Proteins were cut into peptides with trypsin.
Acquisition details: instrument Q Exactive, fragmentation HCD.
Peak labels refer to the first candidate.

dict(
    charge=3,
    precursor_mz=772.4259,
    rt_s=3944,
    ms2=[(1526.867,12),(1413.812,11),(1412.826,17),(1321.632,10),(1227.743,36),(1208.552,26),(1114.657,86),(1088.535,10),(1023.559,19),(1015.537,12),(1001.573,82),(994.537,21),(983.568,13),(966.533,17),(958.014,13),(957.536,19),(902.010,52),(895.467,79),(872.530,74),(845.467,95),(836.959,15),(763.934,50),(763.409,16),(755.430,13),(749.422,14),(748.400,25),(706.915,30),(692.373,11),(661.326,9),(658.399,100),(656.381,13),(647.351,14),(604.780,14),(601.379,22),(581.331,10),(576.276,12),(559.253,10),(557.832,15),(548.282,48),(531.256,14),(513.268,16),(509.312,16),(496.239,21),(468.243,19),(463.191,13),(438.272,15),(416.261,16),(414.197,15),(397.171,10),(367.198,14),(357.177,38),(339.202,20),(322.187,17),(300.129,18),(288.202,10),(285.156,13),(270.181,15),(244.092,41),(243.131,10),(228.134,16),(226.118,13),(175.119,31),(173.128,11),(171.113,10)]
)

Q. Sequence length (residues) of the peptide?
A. A total of 21 residues.

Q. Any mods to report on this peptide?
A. Modifications to report: none.

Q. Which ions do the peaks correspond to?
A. 175.119 is y1, 288.202 is y2, 416.261 is y3, 601.379 is y5, 658.399 is y6, 872.530 is y8, 1001.573 is y9, 1114.657 is y10, 557.832 is y10^2+, 1227.743 is y11, 1412.826 is y13, 706.915 is y13^2+, 1526.867 is y14, 763.934 is y14^2+, 845.467 is y15^2+, 902.010 is y16^2+, 966.533 is y17^2+, 1023.559 is y18^2+, 270.181 is b3, 513.268 is b5, 1088.535 is b10, 983.568 is y9-18, 755.430 is y14-17^2+, 836.959 is y15-17^2+, 958.014 is y17-17^2+, 367.198 is b4-17, 496.239 is b5-17, 171.113 is int(GL), 228.134 is int(LN), 244.092 is int(NE), 285.156 is int(GLN), 300.129 is int(NGQ), 357.177 is int(LNE), 414.197 is int(GLNE), 463.191 is int(YNGQ)

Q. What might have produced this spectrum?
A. VGLNELYNGQILETIGGKQLR
P(correct): 0.99
Probable second peptide in the scan: AELQHIATDDNLVFTVPEFR (3+, m/z 772.39): 322.187 is y2, 548.282 is y4, 647.351 is y5, 692.373 is b6, 748.400 is y6, 763.409 is b7, 895.467 is y7, 994.537 is y8, 1208.552 is b11, 1321.632 is b12